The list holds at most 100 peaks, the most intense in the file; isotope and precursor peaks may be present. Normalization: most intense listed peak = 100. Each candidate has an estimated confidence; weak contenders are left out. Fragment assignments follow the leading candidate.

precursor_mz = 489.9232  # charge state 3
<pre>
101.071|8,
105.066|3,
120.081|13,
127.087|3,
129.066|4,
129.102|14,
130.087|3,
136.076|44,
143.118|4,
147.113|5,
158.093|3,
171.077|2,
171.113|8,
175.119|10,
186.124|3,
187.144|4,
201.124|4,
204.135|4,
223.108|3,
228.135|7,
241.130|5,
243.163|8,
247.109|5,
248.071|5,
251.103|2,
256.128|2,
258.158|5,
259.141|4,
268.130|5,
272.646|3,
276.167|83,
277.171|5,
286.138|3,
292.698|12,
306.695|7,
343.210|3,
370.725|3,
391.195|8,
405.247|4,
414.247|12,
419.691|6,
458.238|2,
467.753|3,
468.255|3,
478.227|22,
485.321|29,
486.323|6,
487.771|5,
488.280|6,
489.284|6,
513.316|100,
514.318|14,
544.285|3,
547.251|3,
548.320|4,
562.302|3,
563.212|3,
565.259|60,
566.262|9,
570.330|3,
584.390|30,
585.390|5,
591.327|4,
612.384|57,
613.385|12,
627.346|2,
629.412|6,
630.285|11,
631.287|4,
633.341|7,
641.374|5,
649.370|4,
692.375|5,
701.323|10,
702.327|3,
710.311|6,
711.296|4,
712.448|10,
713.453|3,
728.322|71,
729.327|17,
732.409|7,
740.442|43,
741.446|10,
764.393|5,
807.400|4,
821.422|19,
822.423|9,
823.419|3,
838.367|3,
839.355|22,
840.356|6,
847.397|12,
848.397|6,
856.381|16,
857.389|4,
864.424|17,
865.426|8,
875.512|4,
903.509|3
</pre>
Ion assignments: {"175.119": "y1 +R", "276.167": "y2 +T", "391.195": "y3 +D", "478.227": "y4 +S", "565.259": "y5 +S", "728.322": "y6 +Y", "856.381": "y7 +Q", "258.158": "b2 +TR", "414.247": "b4 +VG", "513.316": "b5 +V", "612.384": "b6 +V", "306.695": "b6++", "740.442": "b7 +Q", "370.725": "b7++", "903.509": "b8 +Y", "158.093": "y1-NH3", "259.141": "y2-NH3", "547.251": "y5-H2O", "710.311": "y6-H2O", "711.296": "y6-NH3", "838.367": "y7-H2O", "839.355": "y7-NH3", "419.691": "y7-H2O++", "241.130": "b2-NH3", "485.321": "a5", "584.390": "a6", "712.448": "a7", "875.512": "a8", "223.108": "int. YS-CO", "228.135": "int. VQ", "251.103": "int. YS", "101.071": "Imm-Q", "136.076": "Imm-Y", "277.171": "y2 M+1", "486.323": "a5 M+1", "514.318": "b5 M+1", "566.262": "y5 M+1", "585.390": "a6 M+1", "613.385": "b6 M+1", "713.453": "a7 M+1", "729.327": "y6 M+1", "741.446": "b7 M+1", "840.356": "y7-NH3 M+1", "857.389": "y7 M+1"}
Hits:
- TRVGVVQYSSDTR - very strong, 99%
PTMs: none; Elemental formula: C61H102N20O22; Mass error: +0.0 ppm; Cleavages seen: 10 of 12; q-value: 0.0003; Species: Mus musculus; Precursor neutral mass: 1466.748 Da

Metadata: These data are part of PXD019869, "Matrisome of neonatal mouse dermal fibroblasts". Sample origin: Mus musculus. Conditions of this sample: material: extracellular matrix deposited by neonatal dermal fibroblasts; genotype: wild type; extract: decellularized matrix, urea solubilized, deglycosylated, Lys-C/trypsin digest. For digestion, trypsin was used. What were the spectra measured on? LTQ Orbitrap Velos.